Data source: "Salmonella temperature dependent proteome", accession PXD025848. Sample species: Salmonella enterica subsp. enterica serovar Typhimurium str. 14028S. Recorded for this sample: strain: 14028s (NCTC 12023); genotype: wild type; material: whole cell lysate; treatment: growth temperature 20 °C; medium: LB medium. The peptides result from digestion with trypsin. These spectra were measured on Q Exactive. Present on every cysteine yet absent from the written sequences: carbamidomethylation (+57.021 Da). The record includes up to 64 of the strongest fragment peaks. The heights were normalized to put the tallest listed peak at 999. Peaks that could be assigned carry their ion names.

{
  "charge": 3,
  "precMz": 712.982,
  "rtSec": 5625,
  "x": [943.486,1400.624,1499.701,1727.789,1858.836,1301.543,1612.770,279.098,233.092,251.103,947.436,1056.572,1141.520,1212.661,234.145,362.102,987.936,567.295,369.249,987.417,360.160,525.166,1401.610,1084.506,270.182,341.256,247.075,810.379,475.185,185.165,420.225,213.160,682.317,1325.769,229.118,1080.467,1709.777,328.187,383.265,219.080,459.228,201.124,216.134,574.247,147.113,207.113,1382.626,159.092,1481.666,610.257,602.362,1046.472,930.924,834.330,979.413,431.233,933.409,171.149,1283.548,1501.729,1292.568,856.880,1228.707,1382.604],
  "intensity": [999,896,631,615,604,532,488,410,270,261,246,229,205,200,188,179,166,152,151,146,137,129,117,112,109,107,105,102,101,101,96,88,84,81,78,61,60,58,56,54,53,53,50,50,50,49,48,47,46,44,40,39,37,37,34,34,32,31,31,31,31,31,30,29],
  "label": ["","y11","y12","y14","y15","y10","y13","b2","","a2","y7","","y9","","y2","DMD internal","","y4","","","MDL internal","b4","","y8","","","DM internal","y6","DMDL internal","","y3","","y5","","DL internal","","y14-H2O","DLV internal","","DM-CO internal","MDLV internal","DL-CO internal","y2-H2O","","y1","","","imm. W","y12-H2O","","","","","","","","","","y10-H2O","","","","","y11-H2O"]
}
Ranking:
#1 YDMDLVVCGHHQDFWSK, probability 0.99
Chemical formula: C95H133N25O28S2; Calculated mass: 2135.9193 Da; Share of listed intensity explained: 66%; Bonds covered: 15 of 16
Likely interfering peptide: LVGVIPEDQSVLR (2+, m/z 712.91): b2 213.160, b3 270.182, b4 369.249, y5 602.362, y8 943.486, y9 1056.572, y11 1212.661